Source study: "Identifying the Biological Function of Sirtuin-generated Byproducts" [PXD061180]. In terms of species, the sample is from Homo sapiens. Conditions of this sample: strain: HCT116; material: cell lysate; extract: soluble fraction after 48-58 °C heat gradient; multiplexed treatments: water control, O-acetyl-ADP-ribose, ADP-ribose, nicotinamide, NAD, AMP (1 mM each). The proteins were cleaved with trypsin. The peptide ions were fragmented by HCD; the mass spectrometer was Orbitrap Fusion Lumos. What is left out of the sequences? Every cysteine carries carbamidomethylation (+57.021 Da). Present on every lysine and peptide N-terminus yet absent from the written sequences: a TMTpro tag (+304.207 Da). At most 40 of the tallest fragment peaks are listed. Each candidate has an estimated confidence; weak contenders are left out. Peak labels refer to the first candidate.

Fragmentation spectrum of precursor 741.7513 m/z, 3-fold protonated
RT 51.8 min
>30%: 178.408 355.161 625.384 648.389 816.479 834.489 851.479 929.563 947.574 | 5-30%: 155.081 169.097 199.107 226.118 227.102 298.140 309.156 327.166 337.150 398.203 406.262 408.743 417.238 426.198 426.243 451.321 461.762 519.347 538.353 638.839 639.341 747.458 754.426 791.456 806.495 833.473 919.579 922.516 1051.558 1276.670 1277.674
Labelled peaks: y5 (851.479) | b5 (834.489) | b6-H2O (929.563) | b5-H2O (816.479) | internal PGAE (355.161) | y3 (625.384) | b6 (947.574) | b3 (648.389) | b4 (747.458) | internal PGAEA (426.198) | y5++ (426.243) | internal PGA (226.118) | y1 (451.321) | y2 (538.353) | internal PE (227.102) | y4 (754.426) | b2 (519.347) | y6 (922.516) | internal PG (155.081) | internal PE-CO (199.107) | a6 (919.579) | y10 13C (1277.674) | y10 (1276.670) | y10++ 13C (639.341) | y10++ (638.839) | b1 (406.262) | internal EAP (298.140) | a5 (806.495) | internal AP (169.097) | y7 (1051.558) | y6++ (461.762) | y5-H2O++ (417.238) | y5-H2O (833.473)
Candidate sequences:
  TIEVSIPGAEAPESSK | high
Modifications: only the fixed ones | Calculated mass: 2222.2291 Da | Precursor error: +1.3 ppm | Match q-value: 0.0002 | From protein: Spindle and centriole-associated protein 1 (SPICE1, Q8N0Z3) | Location: 780-795 | Measured neutral mass: 2222.232 Da